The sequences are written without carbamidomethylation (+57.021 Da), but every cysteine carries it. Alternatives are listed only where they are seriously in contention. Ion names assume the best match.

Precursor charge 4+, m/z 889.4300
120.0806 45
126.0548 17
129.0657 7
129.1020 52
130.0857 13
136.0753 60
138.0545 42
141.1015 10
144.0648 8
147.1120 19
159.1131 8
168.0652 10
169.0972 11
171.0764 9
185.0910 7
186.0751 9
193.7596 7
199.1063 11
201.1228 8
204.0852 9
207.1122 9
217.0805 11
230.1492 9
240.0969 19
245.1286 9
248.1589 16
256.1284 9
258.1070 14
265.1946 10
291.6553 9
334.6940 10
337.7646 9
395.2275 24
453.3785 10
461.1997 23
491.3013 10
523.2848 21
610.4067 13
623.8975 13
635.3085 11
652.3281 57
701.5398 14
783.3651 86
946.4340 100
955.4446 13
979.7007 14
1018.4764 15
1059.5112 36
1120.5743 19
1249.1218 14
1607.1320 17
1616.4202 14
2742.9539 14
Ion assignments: 946.4340 = y7 | 783.3651 = y6 | 136.0753 = immonium Y | 652.3281 = y5 | 129.1020 = y1-H2O | 120.0806 = immonium F | 1059.5112 = y8 | 395.2275 = y3 | 461.1997 = int PFTD | 523.2848 = y4 | 147.1120 = y1 | 240.0969 = int EQ-H2O | 248.1589 = y2 | 258.1070 = int EQ | 130.0857 = y1-NH3 | 169.0972 = int AP | 199.1063 = int PT | 217.0805 = int TD | 141.1015 = int AP-CO | 245.1286 = int FP | 230.1492 = y2-H2O | 185.0910 = int PS
Plausible peptides:
1) LKPSGNMFPTIGDVHLAPFTDEQLYMEQFTK 90%
Modified residues: none
Chemical formula: C162H244N38O48S2
Monoisotopic mass: 3553.7262 Da
Precursor mass error: -9.9 ppm
Matched intensity: 63%
Protein: Histone-arginine methyltransferase CARM1 (CARM1, Q86X55)
Position in protein: 279-309
Measured neutral mass: 3553.691 Da
Residues whose order the peaks leave open: L1-Q23

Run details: Organism: Homo sapiens. Fragmented by HCD.